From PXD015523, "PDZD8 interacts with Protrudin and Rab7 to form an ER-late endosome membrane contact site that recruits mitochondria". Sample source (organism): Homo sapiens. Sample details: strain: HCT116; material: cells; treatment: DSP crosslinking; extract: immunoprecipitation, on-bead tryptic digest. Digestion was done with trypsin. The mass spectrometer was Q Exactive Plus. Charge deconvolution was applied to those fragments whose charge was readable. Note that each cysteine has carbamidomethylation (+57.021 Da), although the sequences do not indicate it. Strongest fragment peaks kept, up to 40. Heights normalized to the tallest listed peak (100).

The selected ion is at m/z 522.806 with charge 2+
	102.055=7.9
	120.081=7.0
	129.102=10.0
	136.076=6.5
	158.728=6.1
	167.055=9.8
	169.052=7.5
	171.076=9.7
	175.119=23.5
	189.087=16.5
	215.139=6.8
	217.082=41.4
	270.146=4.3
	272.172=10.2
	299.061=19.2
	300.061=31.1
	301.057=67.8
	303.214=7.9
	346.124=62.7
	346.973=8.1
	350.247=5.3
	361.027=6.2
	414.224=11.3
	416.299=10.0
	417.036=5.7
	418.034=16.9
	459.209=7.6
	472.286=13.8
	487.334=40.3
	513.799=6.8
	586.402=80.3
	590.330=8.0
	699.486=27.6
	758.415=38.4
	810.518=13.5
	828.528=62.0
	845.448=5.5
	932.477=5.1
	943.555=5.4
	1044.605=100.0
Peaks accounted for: 175.119 = y1 +R; 303.214 = y2 +K; 416.299 = y3 +L; 487.334 = y4 +A; 586.402 = y5 +V; 699.486 = y6 +I; 350.247 = y6++; 828.528 = y7 +E; 943.555 = y8 +D; 472.286 = y8++; 217.082 = b2 +TD; 346.124 = b3 +E; 459.209 = b4 +I; 810.518 = y7-H2O; 189.087 = a2; 513.799 = precursor-H2O++; 1044.605 = precursor; 102.055 = imm(E)
Interpretation: TDEIVALKR (near certain)
Formula: C45H81N13O15
Theoretical neutral mass: 1043.5975 Da
Share of listed intensity explained: 64%
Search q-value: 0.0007
Residues the ladder does not order: none